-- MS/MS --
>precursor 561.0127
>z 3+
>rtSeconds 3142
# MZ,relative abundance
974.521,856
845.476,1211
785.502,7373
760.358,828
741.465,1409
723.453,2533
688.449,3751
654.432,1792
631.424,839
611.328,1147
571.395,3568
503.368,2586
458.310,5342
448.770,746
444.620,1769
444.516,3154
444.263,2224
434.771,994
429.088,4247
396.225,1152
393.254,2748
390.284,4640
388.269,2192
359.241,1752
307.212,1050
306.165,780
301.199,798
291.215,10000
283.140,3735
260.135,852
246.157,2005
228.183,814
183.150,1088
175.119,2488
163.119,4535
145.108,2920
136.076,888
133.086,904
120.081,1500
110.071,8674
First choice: (+144.10)-TIVITSHPGQIVK(+144.10), 99%
Calculated monoisotopic mass: 1680.0178 Da
Cleavages seen: 10 of 12
Source protein: DnaJ homolog subfamily A member 1 (DNAJA1, P31689)
Peaks accounted for: Imm-H = 110.071, tag ion = 145.108, b1 = 246.157, PGQ internal = 283.140, y1 = 291.215, b2 = 359.241, y2 = 390.284, y6²⁺ = 393.254, PGQI internal = 396.225, b7²⁺ = 448.770, b3 = 458.310, y3 = 503.368, b4 = 571.395, y4 = 631.424, b5-H2O = 654.432, y5 = 688.449, b6-H2O = 741.465, y6 = 785.502

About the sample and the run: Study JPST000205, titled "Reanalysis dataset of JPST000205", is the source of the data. This sample is of Homo sapiens origin. The sample: strain: HCT116; material: cells; health: colorectal cancer; itraq mix: metastatic clone (116, 117) vs non-metastatic parent clone (114, 115). For digestion, trypsin was used. The data come from LTQ Orbitrap Velos.